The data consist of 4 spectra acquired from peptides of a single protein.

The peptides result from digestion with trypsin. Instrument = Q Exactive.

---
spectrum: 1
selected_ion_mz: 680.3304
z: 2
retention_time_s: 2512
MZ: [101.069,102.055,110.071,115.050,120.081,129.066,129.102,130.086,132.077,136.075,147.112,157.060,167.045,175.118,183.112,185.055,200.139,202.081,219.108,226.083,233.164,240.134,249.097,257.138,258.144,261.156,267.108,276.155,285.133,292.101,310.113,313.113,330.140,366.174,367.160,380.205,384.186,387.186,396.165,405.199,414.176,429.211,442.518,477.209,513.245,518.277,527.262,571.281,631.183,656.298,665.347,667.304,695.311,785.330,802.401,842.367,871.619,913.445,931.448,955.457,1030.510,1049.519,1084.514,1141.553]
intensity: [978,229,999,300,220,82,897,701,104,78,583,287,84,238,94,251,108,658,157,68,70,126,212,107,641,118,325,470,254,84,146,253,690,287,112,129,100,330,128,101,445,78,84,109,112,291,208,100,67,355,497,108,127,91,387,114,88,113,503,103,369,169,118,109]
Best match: SNQVEHFLEEK
Probability correct: 99%
Peak identities: 147.112 = y1 +K, 276.155 = y2 +E, 405.199 = y3 +E, 518.277 = y4 +L, 665.347 = y5 +F, 802.401 = y6 +H, 931.448 = y7 +E, 1030.510 = y8 +V, 202.081 = b2 +SN, 330.140 = b3 +Q, 429.211 = b4 +V, 695.311 = b6 +EH, 842.367 = b7 +F, 955.457 = b8 +L, 1084.514 = b9 +E, 129.102 = y1-H2O, 130.086 = y1-NH3, 258.144 = y2-H2O, 387.186 = y3-H2O, 913.445 = y7-H2O, 1141.553 = y9-NH3, 571.281 = y9-NH3^2+, 185.055 = b2-NH3, 313.113 = b3-NH3, 249.097 = internal-EH-H2O, 257.138 = internal-HF-CO, 267.108 = internal-EH, 285.133 = internal-HF, 366.174 = internal-VEH, 396.165 = internal-EHF-H2O, 414.176 = internal-EHF, 513.245 = internal-VEHF, 527.262 = internal-EHFL, 101.069 = imm Q, 102.055 = imm E, 110.071 = imm H, 120.081 = imm F

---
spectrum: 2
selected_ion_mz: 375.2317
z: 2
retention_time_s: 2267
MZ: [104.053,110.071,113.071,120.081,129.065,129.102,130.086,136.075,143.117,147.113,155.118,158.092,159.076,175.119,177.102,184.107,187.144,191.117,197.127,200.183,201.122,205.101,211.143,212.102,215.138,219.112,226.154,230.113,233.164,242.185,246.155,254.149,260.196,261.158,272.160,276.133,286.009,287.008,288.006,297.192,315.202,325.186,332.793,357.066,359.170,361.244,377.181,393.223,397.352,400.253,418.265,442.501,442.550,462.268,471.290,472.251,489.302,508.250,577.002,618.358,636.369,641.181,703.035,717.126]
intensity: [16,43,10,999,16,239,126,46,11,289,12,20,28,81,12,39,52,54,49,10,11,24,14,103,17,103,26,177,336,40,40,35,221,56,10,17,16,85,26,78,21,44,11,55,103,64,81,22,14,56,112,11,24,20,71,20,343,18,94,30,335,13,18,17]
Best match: IFAGTLK
Probability correct: 99%
Peak identities: 147.113 = y1 +K, 260.196 = y2 +L, 361.244 = y3 +T, 418.265 = y4 +G, 489.302 = y5 +A, 636.369 = y6 +F, 261.158 = b2 +IF, 129.102 = y1-H2O, 130.086 = y1-NH3, 242.185 = y2-H2O, 400.253 = y4-H2O, 201.122 = y4-NH3^2+, 471.290 = y5-H2O, 618.358 = y6-H2O, 472.251 = b5-H2O, 233.164 = a2, 129.065 = internal-AG, 159.076 = internal-GT, 187.144 = internal-TL-CO, 191.117 = internal-FA-CO, 197.127 = internal-TL-H2O, 212.102 = internal-AGT-H2O, 215.138 = internal-TL, 219.112 = internal-FA, 230.113 = internal-AGT, 254.149 = internal-GTL-H2O, 272.160 = internal-GTL, 276.133 = internal-FAG, 377.181 = internal-FAGT, 120.081 = imm F

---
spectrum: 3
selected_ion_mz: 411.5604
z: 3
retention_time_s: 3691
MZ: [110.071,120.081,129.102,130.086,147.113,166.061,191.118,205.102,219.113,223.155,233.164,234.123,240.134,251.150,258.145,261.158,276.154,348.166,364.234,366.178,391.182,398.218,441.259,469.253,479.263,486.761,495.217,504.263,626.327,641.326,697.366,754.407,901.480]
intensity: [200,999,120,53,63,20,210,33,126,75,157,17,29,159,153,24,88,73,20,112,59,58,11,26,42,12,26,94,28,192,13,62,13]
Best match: LFAFLHLDEK
Probability correct: 99%
Peak identities: 147.113 = y1 +K, 276.154 = y2 +E, 391.182 = y3 +D, 504.263 = y4 +L, 641.326 = y5 +H, 754.407 = y6 +L, 901.480 = y7 +F, 486.761 = y8^2+ +A, 261.158 = b2 +LF, 479.263 = b4 +AF, 129.102 = y1-H2O, 130.086 = y1-NH3, 258.145 = y2-H2O, 233.164 = a2, 191.118 = internal-FA-CO, 219.113 = internal-FA, 223.155 = internal-LH-CO, 251.150 = internal-LH, 364.234 = internal-LHL, 366.178 = internal-FAF, 398.218 = internal-FLH, 469.253 = internal-AFLH, 495.217 = internal-HLDE, 110.071 = imm H, 120.081 = imm F

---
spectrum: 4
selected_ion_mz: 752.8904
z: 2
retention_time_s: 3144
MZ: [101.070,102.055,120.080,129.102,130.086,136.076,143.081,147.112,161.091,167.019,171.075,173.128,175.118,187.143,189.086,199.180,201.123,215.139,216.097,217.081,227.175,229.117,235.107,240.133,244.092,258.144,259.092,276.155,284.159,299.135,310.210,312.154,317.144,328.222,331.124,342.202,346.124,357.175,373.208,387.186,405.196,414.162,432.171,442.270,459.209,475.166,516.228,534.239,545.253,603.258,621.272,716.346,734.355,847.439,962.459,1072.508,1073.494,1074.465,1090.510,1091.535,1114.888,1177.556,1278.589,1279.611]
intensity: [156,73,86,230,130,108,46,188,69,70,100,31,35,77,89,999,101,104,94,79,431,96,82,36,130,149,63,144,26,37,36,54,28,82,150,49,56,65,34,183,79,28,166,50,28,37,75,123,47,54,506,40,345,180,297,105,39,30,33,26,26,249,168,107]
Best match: LLTSQDILSEEEK
Probability correct: 99%
Peak identities: 147.112 = y1 +K, 276.155 = y2 +E, 405.196 = y3 +E, 534.239 = y4 +E, 621.272 = y5 +S, 734.355 = y6 +L, 847.439 = y7 +I, 962.459 = y8 +D, 1177.556 = y10 +SQ, 227.175 = b2 +LL, 328.222 = b3 +T, 129.102 = y1-H2O, 130.086 = y1-NH3, 258.144 = y2-H2O, 387.186 = y3-H2O, 516.228 = y4-H2O, 603.258 = y5-H2O, 716.346 = y6-H2O, 1072.508 = y9-H2O, 1073.494 = y9-NH3, 310.210 = b3-H2O, 199.180 = a2, 161.091 = internal-TS-CO, 171.075 = internal-TS-H2O, 173.128 = internal-LS-CO, 187.143 = internal-LT-CO, 189.086 = internal-TS, 201.123 = internal-LS, 215.139 = internal-LT, 216.097 = internal-SQ, 217.081 = internal-SE, 229.117 = internal-DI, 244.092 = internal-QD, 259.092 = internal-EE, 299.135 = internal-TSQ-H2O, 317.144 = internal-TSQ, 331.124 = internal-SQD, 342.202 = internal-DIL, 346.124 = internal-SEE, 357.175 = internal-QDI, 432.171 = internal-TSQD, 459.209 = internal-LSEE, 475.166 = internal-SEEE, 101.070 = imm Q, 102.055 = imm E

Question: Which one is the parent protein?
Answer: Glycosyl hydrolase family 13 catalytic domain-containing protein (HMPREF9195_02376, A0AA87NNQ5, Treponema medium).

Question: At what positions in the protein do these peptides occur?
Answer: LLTSQDILSEEEK (259-271), SNQVEHFLEEK (958-968), LFAFLHLDEK (1053-1062), IFAGTLK (1193-1199).

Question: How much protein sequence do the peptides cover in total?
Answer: The peptides cover 41 of the 1199 residues, i.e. 3%.